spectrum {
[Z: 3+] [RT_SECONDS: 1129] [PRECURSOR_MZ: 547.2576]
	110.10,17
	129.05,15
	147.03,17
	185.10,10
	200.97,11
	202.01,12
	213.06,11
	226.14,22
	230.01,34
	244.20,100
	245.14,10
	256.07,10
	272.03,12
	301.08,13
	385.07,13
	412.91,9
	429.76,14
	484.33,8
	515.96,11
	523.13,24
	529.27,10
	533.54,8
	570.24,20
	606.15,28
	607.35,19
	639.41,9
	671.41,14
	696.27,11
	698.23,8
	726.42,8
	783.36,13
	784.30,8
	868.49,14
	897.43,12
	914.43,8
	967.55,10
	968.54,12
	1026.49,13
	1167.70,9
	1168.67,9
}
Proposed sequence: DNAEAISGHSVEADPK, probability 0.99
Theoretical neutral mass: 1638.7485 Da; Precursor mass error: +1.5 ppm; Explained intensity: 49%; Backbone bonds with an ion: 6 of 15; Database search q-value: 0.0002; Protein match: Biorientation of chromosomes in cell division protein 1-like 1 (BOD1L1, Q8NFC6); Precursor neutral mass: 1638.751 Da; Stretches of unproven order: D1-N2, E4-A5, S7-D14
Peak assignments: y1 +K 147.03 | y2 +P 244.20 | y10 1026.49 | y11(2+) +I 570.24 | b2 +DN 230.01 | b3 +A 301.08 | y1-H2O 129.05 | y2-H2O 226.14 | b2-NH3 213.06 | a2 202.01 | y12(2+) or b12(2+) 606.15 | imm. H 110.10

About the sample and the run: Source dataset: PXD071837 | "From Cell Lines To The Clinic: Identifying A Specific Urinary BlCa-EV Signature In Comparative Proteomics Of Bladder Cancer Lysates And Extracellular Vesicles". The analysed material came from Homo sapiens. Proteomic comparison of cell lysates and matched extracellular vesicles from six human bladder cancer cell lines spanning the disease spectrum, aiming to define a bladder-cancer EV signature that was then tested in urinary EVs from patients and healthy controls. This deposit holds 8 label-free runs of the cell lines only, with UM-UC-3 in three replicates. Proteolytic enzyme: trypsin. Fragmentation: HCD; instrument: Orbitrap Eclipse. Fragment m/z values are accurate only to about 0.5.